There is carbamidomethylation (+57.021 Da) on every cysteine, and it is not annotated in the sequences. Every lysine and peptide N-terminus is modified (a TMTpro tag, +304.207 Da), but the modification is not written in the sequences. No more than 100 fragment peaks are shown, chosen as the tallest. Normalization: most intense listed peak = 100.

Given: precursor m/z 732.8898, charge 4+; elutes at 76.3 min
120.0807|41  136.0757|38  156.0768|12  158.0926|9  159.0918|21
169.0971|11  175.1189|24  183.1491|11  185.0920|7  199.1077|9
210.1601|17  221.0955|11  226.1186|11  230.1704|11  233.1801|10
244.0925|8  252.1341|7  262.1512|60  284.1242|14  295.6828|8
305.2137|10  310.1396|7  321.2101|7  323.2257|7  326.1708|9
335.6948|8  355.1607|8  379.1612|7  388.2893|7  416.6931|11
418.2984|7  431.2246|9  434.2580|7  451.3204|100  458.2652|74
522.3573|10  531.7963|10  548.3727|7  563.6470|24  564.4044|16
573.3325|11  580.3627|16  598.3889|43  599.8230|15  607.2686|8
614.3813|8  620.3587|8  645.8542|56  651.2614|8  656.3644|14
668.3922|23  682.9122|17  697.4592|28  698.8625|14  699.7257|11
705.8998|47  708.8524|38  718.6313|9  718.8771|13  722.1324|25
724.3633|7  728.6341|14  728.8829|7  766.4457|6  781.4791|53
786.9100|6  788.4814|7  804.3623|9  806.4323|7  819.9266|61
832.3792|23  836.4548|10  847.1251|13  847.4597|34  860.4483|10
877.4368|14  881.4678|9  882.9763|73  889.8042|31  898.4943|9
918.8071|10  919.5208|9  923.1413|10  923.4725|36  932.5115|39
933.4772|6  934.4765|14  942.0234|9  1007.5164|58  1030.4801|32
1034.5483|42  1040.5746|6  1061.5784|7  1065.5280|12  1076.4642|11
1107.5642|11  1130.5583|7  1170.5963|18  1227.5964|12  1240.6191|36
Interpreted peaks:
175.1189: y1
262.1512: y2
607.2686: y5
832.3792: y7
416.6931: y7^2
1030.4801: y9
1240.6191: y11
698.8625: y12^2
819.9266: y14^2
877.4368: y15^2
1007.5164: y17^2
434.2580: b1
295.6828: b2^2
458.2652: b5^2
531.7963: b6^2
645.8542: b8^2
563.6470: b11^3
699.7257: b15^3
889.8042: b20^3
918.8071: b21^3
158.0926: y1-NH3
573.3325: b2-NH3
335.6948: b3-NH3^2
898.4943: b5-NH3
836.4548: b11-NH3^2
1040.5746: b15-NH3^2
728.6341: parent-NH3^4
326.1708: int. PLD
120.0807: immonium F
305.2137: intact tag
728.8829: parent-NH3^4 13C
Call: ERPLDFLDLERPLPTPQSEESR (secure, 99%)
Mass error: -0.4 ppm
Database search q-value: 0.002
From protein: Mitochondrial fission factor (Mff, Q6PCP5)
Protein positions: 98-119
Protein's organism: Mus musculus

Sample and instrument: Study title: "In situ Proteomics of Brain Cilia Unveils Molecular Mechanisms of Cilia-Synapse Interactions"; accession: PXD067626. The sample was obtained from Mus musculus. Recorded for this sample: extract: streptavidin-enriched biotinylated proteins; fraction: fraction 4. The peptides result from digestion with trypsin. Note that fragmentation was by HCD.